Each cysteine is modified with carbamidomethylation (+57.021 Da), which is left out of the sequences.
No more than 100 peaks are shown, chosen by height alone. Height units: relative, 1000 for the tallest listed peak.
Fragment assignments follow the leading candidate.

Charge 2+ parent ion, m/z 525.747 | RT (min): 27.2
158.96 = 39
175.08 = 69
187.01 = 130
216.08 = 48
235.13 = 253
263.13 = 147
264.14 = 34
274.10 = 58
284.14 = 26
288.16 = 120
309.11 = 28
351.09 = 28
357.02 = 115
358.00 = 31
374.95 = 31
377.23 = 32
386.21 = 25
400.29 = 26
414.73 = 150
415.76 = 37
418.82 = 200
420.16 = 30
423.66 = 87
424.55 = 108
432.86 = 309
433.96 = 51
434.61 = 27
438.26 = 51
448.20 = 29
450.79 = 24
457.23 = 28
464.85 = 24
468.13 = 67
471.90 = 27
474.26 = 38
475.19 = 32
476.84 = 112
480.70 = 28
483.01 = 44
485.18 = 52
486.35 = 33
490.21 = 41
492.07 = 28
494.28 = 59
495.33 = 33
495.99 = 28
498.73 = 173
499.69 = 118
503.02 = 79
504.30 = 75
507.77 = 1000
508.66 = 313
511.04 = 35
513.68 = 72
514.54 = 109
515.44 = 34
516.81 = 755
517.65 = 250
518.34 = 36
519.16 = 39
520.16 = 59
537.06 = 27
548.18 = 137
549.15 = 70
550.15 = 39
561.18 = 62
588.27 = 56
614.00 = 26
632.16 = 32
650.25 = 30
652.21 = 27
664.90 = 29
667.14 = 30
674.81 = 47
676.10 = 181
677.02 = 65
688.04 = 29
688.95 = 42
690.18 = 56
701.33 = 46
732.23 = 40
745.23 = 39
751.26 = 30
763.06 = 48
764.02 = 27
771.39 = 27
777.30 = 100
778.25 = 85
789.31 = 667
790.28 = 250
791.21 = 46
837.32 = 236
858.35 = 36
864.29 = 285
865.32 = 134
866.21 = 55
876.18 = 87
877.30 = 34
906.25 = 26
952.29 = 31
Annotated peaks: 158.96 is a2; 175.08 is y1; 187.01 is b2; 274.10 is b3; 288.16 is y2; 357.02 is b4-18; 358.00 is b4-18 isotope; 423.66 is y7-18^2+; 432.86 is y7^2+; 485.18 is b5-18; 503.02 is b5; 516.81 is precursor-18^2+; 548.18 is y4; 632.16 is b6; 676.10 is y5; 677.02 is y5 isotope; 745.23 is b7-18; 777.30 is y6; 858.35 is b8-18; 864.29 is y7; 865.32 is y7 isotope; 876.18 is b8; 877.30 is b8 isotope
Best hit: DASTQEMLR
Probability: 99%
PTMs: none
Molecular formula: C41H71N13O17S
Calculated mass: 1049.4812 Da
Backbone bonds with an ion: 7 of 8

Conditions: Proteolytic enzyme: trypsin. Fragmentation was carried out by CID. Fragment m/z values are accurate only to about 0.5.